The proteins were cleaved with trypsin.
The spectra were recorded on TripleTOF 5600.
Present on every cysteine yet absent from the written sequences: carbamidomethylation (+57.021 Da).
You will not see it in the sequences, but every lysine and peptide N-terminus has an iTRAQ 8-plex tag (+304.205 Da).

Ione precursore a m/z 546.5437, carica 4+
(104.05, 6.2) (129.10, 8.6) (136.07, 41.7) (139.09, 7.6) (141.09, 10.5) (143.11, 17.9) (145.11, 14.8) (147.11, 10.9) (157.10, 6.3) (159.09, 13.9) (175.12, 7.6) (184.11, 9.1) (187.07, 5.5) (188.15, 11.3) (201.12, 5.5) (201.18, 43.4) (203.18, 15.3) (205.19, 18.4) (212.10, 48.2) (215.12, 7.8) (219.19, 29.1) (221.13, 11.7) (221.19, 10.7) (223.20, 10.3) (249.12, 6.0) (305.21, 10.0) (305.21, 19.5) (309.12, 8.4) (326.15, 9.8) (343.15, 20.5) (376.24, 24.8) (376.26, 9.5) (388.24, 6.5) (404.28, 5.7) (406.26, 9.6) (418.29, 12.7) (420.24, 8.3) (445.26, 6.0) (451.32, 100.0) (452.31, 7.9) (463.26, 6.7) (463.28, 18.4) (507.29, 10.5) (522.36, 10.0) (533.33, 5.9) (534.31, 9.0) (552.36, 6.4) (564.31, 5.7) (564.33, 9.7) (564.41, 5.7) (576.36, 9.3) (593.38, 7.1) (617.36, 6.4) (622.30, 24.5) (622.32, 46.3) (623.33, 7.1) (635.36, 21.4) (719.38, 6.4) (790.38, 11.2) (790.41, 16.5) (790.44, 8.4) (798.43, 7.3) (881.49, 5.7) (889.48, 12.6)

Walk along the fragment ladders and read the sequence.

The precursor at m/z 546.5437, charge 4+, has a neutral mass of 2182.146 Da.

y series, reading in from the C-terminus, initial value water plus a proton (19.018):
y1 451.32: +432.30 = K(+304.21)
y2 522.36: +71.04 = A
y3 593.38: +71.02 = A
MH+ exceeds the last y ion by 1589.77, corresponding to an unresolved gap

The b series is read from the N-terminus and starts from a proton (1.007):
b1 376.24: +375.23 = A with the terminal +304.21
b2 507.29: +131.05 = M
b3 622.32: +115.03 = D
b4 719.38: +97.06 = P
b5 790.41: +71.03 = A
b6 889.48: +99.07 = V

Given the precursor mass, the b ion at 889.48 and the y ion at 593.38 break bonds that are 701.30 apart: an unresolved gap

So far the sequence reads AMDPAV[gap 701.30]AAK, with masses in place of the unread parts.

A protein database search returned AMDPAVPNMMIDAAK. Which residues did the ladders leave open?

PNMMID accounts for the 701.30 gap (calc. 701.288).
Total: 2182.141 Da calculated, 2182.146 Da from the precursor.

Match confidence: confident
Peak labels:
  104.05 M immonium
  343.15 internal PNM
  376.24 b1
  451.32 y1
  507.29 b2
  522.36 y2
  576.36 y3-NH3
  593.38 y3
  622.32 b3
  719.38 b4
  790.41 b5
  889.48 b6